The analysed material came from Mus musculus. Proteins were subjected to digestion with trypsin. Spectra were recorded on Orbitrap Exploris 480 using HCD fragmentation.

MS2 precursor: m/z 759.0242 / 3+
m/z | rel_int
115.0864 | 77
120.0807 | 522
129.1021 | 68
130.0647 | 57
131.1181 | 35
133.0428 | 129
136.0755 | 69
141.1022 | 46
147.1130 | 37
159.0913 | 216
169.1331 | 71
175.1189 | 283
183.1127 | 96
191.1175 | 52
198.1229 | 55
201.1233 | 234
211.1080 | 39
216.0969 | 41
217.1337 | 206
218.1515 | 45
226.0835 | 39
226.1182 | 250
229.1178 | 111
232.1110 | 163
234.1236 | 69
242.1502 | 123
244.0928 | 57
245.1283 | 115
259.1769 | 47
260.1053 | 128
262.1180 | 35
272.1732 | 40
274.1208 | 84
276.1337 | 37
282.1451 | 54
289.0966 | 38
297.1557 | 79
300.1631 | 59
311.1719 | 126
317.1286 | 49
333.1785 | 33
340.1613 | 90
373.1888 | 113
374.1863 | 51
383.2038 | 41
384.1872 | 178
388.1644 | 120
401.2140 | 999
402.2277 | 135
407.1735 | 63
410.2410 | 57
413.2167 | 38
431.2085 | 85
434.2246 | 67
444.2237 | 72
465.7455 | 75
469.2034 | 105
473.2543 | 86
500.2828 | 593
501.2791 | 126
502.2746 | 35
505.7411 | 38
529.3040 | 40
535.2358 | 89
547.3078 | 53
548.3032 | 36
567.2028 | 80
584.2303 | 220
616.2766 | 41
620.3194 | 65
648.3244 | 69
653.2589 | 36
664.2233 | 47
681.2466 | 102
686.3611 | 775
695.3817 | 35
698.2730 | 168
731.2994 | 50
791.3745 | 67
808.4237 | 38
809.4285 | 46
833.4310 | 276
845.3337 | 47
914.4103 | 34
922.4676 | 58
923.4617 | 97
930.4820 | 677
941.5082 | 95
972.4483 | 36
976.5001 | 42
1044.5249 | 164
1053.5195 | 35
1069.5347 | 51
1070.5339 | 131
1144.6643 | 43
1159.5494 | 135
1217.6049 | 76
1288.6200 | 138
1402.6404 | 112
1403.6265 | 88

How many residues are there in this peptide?
A total of 19 residues.

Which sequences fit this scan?
1. GAIC[Carbamidomethyl]VFPQNEDNPFWVPER - 99%

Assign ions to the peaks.
y3 (401.2140) | y5 (686.3611) | y7 (930.4820) | y4 (500.2828) | imm F (120.0807) | y1 (175.1189) | y6 (833.4310) | int(PQ) (226.1182) | int(PQNED) (584.2303) | imm W (159.0913) | int(FP-CO) (217.1337) | y3-NH3 (384.1872) | int(PQNEDN) (698.2730) | y8 (1044.5249) | int(C[Carbamidomethyl]V-CO) (232.1110) | y9 (1159.5494) | imm C(cam) (133.0428) | int(C[Carbamidomethyl]V) (260.1053) | b3 (242.1502) | int(FP) (245.1283) | int(IC[Carbamidomethyl]V) (373.1888) | y11 (1402.6404) | int(PQNE) (469.2034) | int(PQN) (340.1613) | int(PFW) (431.2085) | int(IC[Carbamidomethyl]) (274.1208) | y7^2 (465.7455) | int(C[Carbamidomethyl]VF) (407.1735) | int(NE) (244.0928) | int(PQ-CO) (198.1229) | int(NE-CO) (216.0969) | y3-H2O (383.2038) | int(NE-H2O) (226.0835)
Likely co-fragmented peptide: EVAFFNNFLTDAK (2+), giving y1 (147.1130) | y2 (218.1515) | b2 (229.1178) | y3 (333.1785) | y4 (434.2246) | y5 (547.3078) | y7 (808.4237) | y8 (922.4676) | y9 (1069.5347)